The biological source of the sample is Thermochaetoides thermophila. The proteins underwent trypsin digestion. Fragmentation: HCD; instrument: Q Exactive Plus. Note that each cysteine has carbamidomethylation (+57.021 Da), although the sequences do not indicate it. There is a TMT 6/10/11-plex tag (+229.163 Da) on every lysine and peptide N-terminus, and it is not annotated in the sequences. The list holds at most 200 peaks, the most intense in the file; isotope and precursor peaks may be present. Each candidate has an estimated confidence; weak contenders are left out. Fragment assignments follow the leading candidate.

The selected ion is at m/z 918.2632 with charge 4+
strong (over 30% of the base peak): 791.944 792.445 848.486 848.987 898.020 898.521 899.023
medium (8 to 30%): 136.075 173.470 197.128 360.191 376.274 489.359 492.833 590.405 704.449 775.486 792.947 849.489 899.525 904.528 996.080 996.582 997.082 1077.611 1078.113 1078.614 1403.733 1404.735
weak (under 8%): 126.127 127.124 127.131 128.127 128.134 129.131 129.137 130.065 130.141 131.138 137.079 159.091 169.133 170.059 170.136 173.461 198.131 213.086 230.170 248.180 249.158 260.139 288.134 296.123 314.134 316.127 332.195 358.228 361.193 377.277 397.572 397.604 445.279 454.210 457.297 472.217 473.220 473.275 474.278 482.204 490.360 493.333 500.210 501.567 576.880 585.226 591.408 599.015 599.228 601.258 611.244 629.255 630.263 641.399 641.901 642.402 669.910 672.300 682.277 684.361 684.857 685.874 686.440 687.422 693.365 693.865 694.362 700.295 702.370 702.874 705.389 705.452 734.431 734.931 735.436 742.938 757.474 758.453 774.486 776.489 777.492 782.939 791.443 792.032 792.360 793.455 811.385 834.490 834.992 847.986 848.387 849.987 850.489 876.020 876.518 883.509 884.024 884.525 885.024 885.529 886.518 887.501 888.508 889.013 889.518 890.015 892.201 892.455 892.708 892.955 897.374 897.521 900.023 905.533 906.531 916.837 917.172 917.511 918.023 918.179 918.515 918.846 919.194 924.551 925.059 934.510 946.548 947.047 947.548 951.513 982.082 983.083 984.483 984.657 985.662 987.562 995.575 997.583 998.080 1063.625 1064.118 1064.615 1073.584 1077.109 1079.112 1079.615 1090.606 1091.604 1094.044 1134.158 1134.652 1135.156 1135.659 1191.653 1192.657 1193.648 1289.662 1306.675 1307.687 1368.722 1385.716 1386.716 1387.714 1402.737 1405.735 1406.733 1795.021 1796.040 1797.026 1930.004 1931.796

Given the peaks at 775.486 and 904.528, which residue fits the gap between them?
The peaks are 129.042 apart, matching glutamate (E) with residue mass 129.043.

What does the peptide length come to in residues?
27 residues long.

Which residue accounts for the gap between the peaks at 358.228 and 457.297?
They sit 99.069 apart, and that matches valine (V) (residue mass 99.068).

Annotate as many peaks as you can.
- b13(2+), 898.020
- b13(2+) M+1, 898.521
- b12(2+), 848.486
- b12(2+) M+1, 848.987
- b13(2+) M+2, 899.023
- b11(2+), 791.944
- b11(2+) M+1, 792.445
- b15(2+), 996.080
- b15(2+) M+1, 996.582
- y5, 775.486
- y1, 376.274
- y10, 1403.733
- b12(2+) M+2, 849.489
- y4, 704.449
- b16(2+) M+1, 1078.113
- y10 M+1, 1404.735
- b13(2+) M+3, 899.525
- y2, 489.359
- b15(2+) M+2, 997.082
- b16(2+), 1077.611
- int. PVY, 360.191
- int. VP, 197.128
- y6, 904.528
- b11(2+) M+2, 792.947
- b16(2+) M+2, 1078.614
- b5(2+), 492.833
- y3, 590.405
- imm(Y), 136.075
- int. PDT, 314.134
- y5 M+1, 776.489
- b14(2+), 946.548
- b17(2+) M+1, 1134.652
- int. VP-28, 169.133
- b17(2+), 1134.158
- b5, 984.657
- y10 M+2, 1405.735
- y4 M+1, 705.452
- int. PD, 213.086
- y6 M+1, 905.533
- imm(W), 159.091
- y7, 1090.606
- cleaved tag, 230.170
- y10(2+), 702.370
- b8(2+), 641.399
- b15(2+) M+3, 997.583
- b12(2+) M+3, 849.987
- reporter, 127.131
- int. PDT-18, 296.123
- b14(2+) M+1, 947.047
- int. PDTWE, 629.255
- y10(2+) M+1, 702.874
- b5(2+) M+1, 493.333
- b17(2+) M+2, 1135.156
- y4-17, 687.422
- reporter, 126.127
- y2 M+1, 490.360
- y10-17, 1386.716
- y5-17, 758.453
- b13-18(2+) M+1, 889.518
- b13-18(2+), 889.013
- b16(2+) M+3, 1079.112
- y10-18(2+) M+1, 693.865
- y10-18(2+), 693.365
- y1 M+1, 377.277
- reporter, 129.137
- y6-17, 887.501
- y4-18, 686.440
- b11(2+) M+3, 793.455
- b13, 1795.021
- y10-17 M+1, 1387.714
- reporter, 127.124
- y10-18, 1385.716
- y8, 1191.653
- b10(2+) M+1, 734.931
- int. PVY M+1, 361.193
- y7 M+1, 1091.604
- int. PVYI, 473.275
- reporter, 129.131
- b1, 358.228
- int. TW, 288.134
- b8(2+) M+1, 641.901
- reporter, 128.127
- b10(2+), 734.431
- int. PAEGED, 599.228
- y5-18, 757.474
- reporter, 131.138
- b5 M+1, 985.662
- y10-18(2+) M+2, 694.362
- int. PDTWEA, 700.295
- b17(2+) M+3, 1135.659
- b2, 457.297
- reporter, 128.134
- y3 M+1, 591.408
- b13-18(2+) M+2, 890.015
- y7-17, 1073.584
- y10 M+3, 1406.733
- int. TW-28, 260.139
- y6 M+2, 906.531
- y9 M+1, 1307.687
- y8 M+1, 1192.657
- reporter, 130.141
- y9, 1306.675
- y5 M+2, 777.492
- b7(2+), 576.880
- y6-18, 886.518
- b14(2+) M+2, 947.548
- int. PDTWE M+1, 630.263
- int. PDTW, 500.210
- imm(Y) M+1, 137.079
- b8(2+) M+2, 642.402
- y6-17 M+1, 888.508
- b15-17(2+), 987.562
- b10(2+) M+2, 735.436
- int. PVYI M+1, 474.278
- y9-17, 1289.662
- b9(2+), 669.910
- int. VP M+1, 198.131
- b11-18(2+), 782.939
- int. WE, 316.127
- int. VP-28 M+1, 170.136

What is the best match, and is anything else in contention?
- QVGLKPAEGEDLVPVYIPDTWEANTLK [high, 99%]